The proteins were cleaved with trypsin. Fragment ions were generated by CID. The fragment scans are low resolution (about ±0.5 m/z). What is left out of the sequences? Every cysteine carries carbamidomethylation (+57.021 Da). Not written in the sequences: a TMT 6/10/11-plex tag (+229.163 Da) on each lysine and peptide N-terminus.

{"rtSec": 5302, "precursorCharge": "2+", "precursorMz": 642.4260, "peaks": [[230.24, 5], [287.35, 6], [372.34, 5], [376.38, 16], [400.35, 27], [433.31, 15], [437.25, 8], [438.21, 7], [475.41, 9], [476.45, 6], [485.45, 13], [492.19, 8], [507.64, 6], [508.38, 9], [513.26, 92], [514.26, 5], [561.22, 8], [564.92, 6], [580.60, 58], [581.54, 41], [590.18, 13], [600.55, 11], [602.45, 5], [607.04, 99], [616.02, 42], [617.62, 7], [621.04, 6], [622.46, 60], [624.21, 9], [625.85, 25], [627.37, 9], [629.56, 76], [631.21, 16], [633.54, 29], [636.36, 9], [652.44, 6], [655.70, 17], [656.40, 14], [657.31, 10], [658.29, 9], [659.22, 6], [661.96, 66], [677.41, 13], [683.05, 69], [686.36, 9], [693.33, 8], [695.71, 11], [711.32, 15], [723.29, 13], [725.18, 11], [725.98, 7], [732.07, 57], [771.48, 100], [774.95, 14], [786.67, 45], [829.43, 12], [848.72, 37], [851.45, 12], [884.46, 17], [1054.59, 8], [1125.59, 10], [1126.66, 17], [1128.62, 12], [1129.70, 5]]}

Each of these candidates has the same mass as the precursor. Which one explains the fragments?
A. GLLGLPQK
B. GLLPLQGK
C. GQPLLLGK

Best fit: B
How many b and y ions match? 7 for A, 10 for B and 6 for C.

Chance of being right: 0.99
Marked peaks:
y5 771.48
b3 513.26
precursor-18^2+ 633.54
b2 400.35
y6 884.46
y1 376.38
y2 433.31
a3 485.45
b6 851.45
y3 561.22
b1 287.35
a2 372.34
b3 M+1 514.26